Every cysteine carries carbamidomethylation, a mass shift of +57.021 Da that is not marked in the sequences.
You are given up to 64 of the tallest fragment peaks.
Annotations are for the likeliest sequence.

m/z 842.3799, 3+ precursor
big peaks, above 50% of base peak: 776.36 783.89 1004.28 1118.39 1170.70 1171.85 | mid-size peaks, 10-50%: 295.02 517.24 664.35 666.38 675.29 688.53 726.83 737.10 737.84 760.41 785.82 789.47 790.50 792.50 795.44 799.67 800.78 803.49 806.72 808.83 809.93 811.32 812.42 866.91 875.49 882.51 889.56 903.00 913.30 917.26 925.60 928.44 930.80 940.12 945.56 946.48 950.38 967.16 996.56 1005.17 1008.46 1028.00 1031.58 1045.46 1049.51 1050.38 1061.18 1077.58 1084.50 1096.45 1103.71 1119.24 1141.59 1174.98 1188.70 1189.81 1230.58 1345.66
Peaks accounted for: 675.29 = y6 | 776.36 = y7 | 889.56 = y8 | 946.48 = y9 | 517.24 = y10++ | 930.80 = y17++ | 789.47 = y22+++ | 666.38 = b6 | 1045.46 = b9 | 1230.58 = b11 | 1345.66 = b12 | 790.50 = b14++ | 875.49 = b16++ | 928.44 = y9-H2O | 811.32 = b7-H2O | 664.35 = b12-H2O++ | 737.84 = b13-H2O++ | 809.93 = b15-H2O++
Sequence: [Formyl]-MGIQHAYSENADFSGLTEDNGLK
Estimated confidence: speculative, 35%
Precursor neutral mass: 2524.118 Da

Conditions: The sample is from Homo sapiens. The sample: material: blood plasma, immunodepleted of 14 abundant proteins. The digesting enzyme was trypsin. The measurements used LTQ Orbitrap Elite as the mass spectrometer and CID for fragmentation. Low-resolution MS/MS; allow 0.5 m/z on fragment masses.